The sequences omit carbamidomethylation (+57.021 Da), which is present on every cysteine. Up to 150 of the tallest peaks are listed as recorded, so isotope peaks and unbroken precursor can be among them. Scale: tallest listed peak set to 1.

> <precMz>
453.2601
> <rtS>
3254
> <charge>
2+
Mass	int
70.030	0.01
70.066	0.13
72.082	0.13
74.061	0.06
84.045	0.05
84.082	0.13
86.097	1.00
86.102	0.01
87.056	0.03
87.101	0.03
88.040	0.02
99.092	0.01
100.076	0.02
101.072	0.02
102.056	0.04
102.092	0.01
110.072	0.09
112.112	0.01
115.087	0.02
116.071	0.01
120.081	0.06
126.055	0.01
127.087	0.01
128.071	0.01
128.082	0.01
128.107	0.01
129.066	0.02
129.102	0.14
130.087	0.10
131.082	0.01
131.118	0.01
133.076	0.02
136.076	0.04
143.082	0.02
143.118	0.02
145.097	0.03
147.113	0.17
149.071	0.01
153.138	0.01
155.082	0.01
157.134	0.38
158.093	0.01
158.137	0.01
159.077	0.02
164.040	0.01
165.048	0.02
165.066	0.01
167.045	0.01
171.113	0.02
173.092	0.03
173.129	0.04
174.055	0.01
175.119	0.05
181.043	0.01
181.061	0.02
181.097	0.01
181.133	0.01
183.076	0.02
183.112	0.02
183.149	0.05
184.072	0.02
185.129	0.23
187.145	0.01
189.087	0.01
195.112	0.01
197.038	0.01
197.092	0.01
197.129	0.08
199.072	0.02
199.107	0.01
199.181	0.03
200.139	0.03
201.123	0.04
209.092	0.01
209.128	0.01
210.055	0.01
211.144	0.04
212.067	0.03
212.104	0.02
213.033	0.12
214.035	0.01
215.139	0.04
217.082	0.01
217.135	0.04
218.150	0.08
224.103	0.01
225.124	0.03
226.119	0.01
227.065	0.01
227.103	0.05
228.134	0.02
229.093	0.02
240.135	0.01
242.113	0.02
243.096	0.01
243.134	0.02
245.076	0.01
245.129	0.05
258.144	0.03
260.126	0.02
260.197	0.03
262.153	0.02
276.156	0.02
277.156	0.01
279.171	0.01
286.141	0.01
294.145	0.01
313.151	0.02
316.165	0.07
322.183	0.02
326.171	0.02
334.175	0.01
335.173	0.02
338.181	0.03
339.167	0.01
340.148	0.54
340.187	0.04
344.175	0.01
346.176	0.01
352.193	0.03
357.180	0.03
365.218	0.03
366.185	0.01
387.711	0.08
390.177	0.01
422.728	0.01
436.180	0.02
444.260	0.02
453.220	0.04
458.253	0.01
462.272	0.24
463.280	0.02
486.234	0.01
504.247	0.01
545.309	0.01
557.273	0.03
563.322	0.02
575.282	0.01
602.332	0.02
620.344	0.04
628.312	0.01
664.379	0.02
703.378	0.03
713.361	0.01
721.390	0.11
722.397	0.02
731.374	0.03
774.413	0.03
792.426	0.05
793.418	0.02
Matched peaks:
  147.113 y(1) +K
  218.150 y(2) +A
  365.218 y(3) +F
  462.272 y(4) +P
  563.322 y(5) +T
  620.344 y(6) +G
  721.390 y(7) +T
  792.426 y(8) +A
  185.129 b(2) +LA
  129.102 y(1)-H2O
  130.087 y(1)-NH3
  200.139 y(2)-H2O
  201.123 y(2)-NH3
  444.260 y(4)-H2O
  545.309 y(5)-H2O
  602.332 y(6)-H2O
  703.378 y(7)-H2O
  352.193 y(7)-H2O++
  774.413 y(8)-H2O
  387.711 y(8)-H2O++
  157.134 a(2)
  131.082 internal-TG-CO
  145.097 internal-AT-CO
  155.082 internal-AT-H2O
  159.077 internal-TG
  171.113 internal-TP-CO
  173.092 internal-AT
  181.097 internal-TP-H2O
  199.107 internal-TP
  217.135 internal-PF-CO
  242.113 internal-TGT-H2O
  245.129 internal-PF
  260.126 internal-TGT
  316.165 internal-PFA
  346.176 internal-TPF
  357.180 internal-TGTP
  70.066 P immonium
  74.061 T immonium
  84.082 K-NH3 immonium
  86.097 L/I immonium
  120.081 F immonium
  87.101 L/I immonium M+1
  158.137 a(2) M+1
  722.397 y(7) M+1
Assignment: LATGTPFAK
Estimated probability: 99%
Modified residues: none; Formula: C42H68N10O12; Theoretical neutral mass: 904.5018 Da; Precursor error: +4.2 ppm; Matched intensity: 56%; From protein: Nucleolin homolog 1 (nucl-1, O45181); Location: 211-219; Species: Caenorhabditis elegans; Neutral mass: 904.506 Da; Stretches of unproven order: none

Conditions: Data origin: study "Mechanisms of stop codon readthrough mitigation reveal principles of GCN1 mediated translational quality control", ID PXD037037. Species in the dataset: Caenorhabditis elegans and Homo sapiens. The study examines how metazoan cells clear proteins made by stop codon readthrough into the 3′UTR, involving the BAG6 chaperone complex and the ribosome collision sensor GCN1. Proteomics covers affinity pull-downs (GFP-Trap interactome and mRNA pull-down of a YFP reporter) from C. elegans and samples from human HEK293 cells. Cleavage enzyme: trypsin. Fragmentation by HCD; spectra measured on Q Exactive HF.